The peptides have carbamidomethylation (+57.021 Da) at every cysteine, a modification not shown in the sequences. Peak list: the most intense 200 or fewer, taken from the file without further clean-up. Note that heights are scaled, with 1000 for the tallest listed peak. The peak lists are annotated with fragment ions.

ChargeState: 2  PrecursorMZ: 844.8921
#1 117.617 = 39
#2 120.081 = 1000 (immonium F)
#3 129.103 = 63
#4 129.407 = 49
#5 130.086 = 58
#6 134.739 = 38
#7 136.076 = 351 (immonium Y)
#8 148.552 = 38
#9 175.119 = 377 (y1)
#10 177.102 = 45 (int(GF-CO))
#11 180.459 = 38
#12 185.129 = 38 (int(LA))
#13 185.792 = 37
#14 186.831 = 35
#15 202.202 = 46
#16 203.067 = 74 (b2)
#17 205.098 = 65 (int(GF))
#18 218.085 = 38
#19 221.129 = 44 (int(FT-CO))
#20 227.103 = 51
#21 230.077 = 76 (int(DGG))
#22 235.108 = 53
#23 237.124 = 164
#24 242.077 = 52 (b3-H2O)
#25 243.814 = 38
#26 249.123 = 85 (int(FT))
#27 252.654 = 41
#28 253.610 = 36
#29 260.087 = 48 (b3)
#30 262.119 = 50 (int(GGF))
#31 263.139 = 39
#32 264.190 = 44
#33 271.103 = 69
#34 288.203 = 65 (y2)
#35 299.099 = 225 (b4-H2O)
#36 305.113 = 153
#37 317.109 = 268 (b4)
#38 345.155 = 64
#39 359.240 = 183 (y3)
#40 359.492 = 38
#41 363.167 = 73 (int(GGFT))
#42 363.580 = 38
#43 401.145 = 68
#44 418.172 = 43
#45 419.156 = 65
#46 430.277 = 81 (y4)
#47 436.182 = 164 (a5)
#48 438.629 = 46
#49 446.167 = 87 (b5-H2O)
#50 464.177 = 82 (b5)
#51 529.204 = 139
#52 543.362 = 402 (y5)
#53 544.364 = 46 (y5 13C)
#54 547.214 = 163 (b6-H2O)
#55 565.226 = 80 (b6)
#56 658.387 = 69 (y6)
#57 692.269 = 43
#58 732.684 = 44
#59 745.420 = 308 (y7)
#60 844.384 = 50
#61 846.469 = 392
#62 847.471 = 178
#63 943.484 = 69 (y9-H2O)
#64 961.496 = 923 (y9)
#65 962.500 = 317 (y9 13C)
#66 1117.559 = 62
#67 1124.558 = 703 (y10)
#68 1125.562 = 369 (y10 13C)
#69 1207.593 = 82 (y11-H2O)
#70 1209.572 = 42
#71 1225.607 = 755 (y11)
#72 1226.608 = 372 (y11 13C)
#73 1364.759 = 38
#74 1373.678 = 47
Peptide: SDGGFTYDTSDLAALR (prob. 99%)
Chemical formula: C72H109N19O28
Calculated mass: 1687.7689 Da
Precursor mass error: +0.4 ppm
Matched intensity: 76%
Bond coverage: 13 of 15
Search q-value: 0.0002

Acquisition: The peptides result from digestion with trypsin. Spectrometer: Q Exactive.